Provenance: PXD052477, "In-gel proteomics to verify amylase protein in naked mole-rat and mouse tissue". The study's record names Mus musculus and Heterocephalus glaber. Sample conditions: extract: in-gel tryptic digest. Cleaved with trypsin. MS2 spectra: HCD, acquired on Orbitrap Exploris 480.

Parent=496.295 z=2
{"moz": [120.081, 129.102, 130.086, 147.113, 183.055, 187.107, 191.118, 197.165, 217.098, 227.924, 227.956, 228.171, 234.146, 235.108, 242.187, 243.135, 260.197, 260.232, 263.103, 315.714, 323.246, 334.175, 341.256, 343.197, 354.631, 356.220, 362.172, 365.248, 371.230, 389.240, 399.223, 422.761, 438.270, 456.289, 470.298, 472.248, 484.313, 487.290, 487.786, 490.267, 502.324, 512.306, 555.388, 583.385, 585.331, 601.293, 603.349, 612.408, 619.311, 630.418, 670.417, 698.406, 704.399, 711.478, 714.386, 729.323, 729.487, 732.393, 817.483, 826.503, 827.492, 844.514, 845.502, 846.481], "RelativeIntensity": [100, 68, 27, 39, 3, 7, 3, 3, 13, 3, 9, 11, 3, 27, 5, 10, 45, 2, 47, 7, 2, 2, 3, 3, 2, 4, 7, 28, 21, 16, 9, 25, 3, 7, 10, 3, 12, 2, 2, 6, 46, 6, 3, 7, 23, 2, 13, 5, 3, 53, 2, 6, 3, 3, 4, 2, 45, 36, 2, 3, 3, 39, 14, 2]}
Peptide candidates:
1. FDVKIEIK	0.99
Mods: none | Formula: C47H78N10O13 | Intensity explained: 84% | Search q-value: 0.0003 | Protein's organism: Mus musculus | Order taken from the database: none
Interpreted peaks:
* 120.081 = F immonium
* 129.102 = y1-H2O
* 130.086 = y1-NH3
* 147.113 = y1
* 228.171 = internal-VK
* 235.108 = a2
* 242.187 = y2-H2O
* 243.135 = internal-IE
* 260.197 = y2
* 263.103 = b2
* 315.714 = y5++
* 334.175 = a3
* 341.256 = internal-VKI
* 343.197 = internal-DVK
* 356.220 = internal-IEI
* 362.172 = b3
* 365.248 = y6++
* 371.230 = y3-H2O
* 389.240 = y3
* 422.761 = y7++
* 470.298 = internal-VKIE
* 484.313 = y4-H2O
* 487.290 = prec-H2O++
* 487.786 = prec-NH3++
* 490.267 = b4
* 502.324 = y4
* 603.349 = b5
* 612.408 = y5-H2O
* 630.418 = y5
* 704.399 = a6
* 711.478 = y6-H2O
* 714.386 = b6-H2O
* 729.487 = y6
* 732.393 = b6
* 826.503 = y7-H2O
* 827.492 = y7-NH3
* 844.514 = y7